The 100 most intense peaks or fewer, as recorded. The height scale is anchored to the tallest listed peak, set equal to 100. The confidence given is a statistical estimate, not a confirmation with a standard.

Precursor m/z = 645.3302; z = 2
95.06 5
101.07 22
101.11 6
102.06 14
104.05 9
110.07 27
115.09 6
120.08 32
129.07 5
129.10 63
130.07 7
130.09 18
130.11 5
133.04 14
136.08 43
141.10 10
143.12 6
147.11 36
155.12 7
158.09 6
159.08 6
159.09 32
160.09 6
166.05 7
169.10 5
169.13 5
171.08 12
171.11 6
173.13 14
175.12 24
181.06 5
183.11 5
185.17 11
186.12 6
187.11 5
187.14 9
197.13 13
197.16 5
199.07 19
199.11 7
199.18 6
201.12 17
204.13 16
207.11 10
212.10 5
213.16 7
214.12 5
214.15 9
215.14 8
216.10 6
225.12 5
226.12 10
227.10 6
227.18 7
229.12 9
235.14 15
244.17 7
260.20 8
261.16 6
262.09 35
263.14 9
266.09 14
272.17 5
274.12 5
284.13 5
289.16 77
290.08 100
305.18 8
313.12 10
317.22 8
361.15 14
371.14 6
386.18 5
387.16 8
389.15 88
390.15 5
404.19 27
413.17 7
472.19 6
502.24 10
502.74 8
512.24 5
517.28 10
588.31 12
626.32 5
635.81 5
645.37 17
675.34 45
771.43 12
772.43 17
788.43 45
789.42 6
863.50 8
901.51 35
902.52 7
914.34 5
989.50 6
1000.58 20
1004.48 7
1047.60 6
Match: C[+57.0215]EVIISALN[+0.9840]GGR
Est. probability: 99%
Formula: C53H92N16O19S | Precursor mass error: +1.0 ppm | Share of listed intensity explained: 48% | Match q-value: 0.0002 | Protein match: RRM domain-containing protein (sup-26, D5MCR3) | Species: Caenorhabditis elegans | Residues whose order the peaks leave open: C1-E2
Peak annotations: b2 290.08, b3 389.15, y3 289.16, y8 788.43, y7 675.34, a2 262.09, y9 901.51, y4 404.19, y1 175.12, y10 1000.58, int IS 201.12, int IS-CO 173.13, a1 133.04, immonium E 102.06, a3 361.15, y6 588.31, int VI-CO 185.17, y5 517.28, b4 502.24, int EV 229.12, y4-NH3 387.16, int VI 213.16, int II 227.18, y9 isotope 902.52, int II-CO 199.18, int SA 159.08, y1-NH3 158.09, b3-H2O 371.14, int IS-H2O 183.11, y4-H2O 386.18, b3 isotope 390.15

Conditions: The study covers Caenorhabditis elegans and Homo sapiens. Peptides were produced with trypsin as the protease. The fragmentation method was HCD, and the measurements were made on Q Exactive HF.